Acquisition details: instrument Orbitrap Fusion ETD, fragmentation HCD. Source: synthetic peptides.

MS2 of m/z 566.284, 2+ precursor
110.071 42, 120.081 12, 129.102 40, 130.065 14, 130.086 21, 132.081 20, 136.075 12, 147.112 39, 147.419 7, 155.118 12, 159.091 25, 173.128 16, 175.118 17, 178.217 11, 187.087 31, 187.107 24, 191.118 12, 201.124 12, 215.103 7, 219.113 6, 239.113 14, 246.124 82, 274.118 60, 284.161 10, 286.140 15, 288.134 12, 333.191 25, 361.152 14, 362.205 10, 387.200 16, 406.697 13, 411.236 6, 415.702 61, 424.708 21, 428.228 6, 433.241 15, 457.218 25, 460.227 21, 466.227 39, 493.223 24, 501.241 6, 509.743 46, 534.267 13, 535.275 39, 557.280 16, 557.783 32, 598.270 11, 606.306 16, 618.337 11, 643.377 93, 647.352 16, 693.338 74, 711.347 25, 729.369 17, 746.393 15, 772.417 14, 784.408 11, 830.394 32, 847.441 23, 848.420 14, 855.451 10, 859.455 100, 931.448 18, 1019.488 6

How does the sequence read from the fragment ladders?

The precursor at m/z 566.284, charge 2+, has a neutral mass of 1130.553 Da.

y series | from C-terminus | start H2O + H+ (19.018):
y1 147.112: +128.094 = K
y2 333.191: +186.079 = W
y3 493.223: +160.032 = C(+57.02)
y4 606.306: +113.083 = L/I
y5 693.338: +87.032 = S
y6 830.394: +137.056 = H
y7 931.448: +101.054 = T
From the last y ion to the whole peptide (MH+): 200.11 = tentatively L/I + S, or T + V, order unknown

From these steps alone: (200.11 Da)THSLC[Carbamidomethyl]WK. Mass does not tell L from I, so L stands for either.

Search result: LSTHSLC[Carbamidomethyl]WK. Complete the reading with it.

Gap 200.11 -> LS (200.116)
Whole peptide: calculated 1130.554 Da, measured 1130.553.

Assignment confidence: high
Fragment assignments: 110.071 = H immonium | 129.102 = y1-H2O | 130.086 = y1-NH3 | 147.112 = y1 | 159.091 = W immonium | 173.128 = a2 | 201.124 = b2 | 284.161 = b3-H2O | 333.191 = y2 | 361.152 = int(SLC[Carbamidomethyl]) | 406.697 = y6-H2O++ | 415.702 = y6++ | 457.218 = y7-H2O++ | 466.227 = y7++ | 493.223 = y3 | 509.743 = y8++ | 557.280 = parent-H2O++ | 606.306 = y4 | 693.338 = y5 | 830.394 = y6 | 931.448 = y7